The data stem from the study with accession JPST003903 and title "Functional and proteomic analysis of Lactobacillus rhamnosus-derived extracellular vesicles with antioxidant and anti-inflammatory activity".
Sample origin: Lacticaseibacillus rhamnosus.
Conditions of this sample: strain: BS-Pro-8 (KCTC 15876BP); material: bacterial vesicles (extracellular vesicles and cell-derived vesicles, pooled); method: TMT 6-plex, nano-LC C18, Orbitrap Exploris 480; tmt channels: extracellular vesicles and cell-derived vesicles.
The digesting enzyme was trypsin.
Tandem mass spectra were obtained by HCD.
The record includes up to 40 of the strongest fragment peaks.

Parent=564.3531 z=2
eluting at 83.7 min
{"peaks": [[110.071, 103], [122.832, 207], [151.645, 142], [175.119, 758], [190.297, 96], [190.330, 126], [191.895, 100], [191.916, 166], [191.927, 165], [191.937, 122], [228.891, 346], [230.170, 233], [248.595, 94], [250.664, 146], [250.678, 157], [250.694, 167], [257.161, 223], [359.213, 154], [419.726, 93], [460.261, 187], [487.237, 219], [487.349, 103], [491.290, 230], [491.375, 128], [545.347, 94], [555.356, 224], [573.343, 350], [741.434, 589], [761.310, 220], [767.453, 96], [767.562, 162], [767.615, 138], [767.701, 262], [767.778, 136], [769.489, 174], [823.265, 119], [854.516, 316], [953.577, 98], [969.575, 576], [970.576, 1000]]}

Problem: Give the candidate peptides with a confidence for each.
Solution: [+229.1629]-ETIPAIVR 99%

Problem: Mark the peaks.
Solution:
mz,ion
175.119,y1
230.170,cleaved tag
257.161,y2-NH3
359.213,b1
460.261,b2
545.347,a3
555.356,y5
573.343,b3
741.434,b5
769.489,y7
854.516,b6
953.577,b7

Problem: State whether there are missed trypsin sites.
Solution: There are none.

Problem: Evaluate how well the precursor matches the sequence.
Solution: That is an error of +0.3 ppm, since the calculated m/z is 564.3529.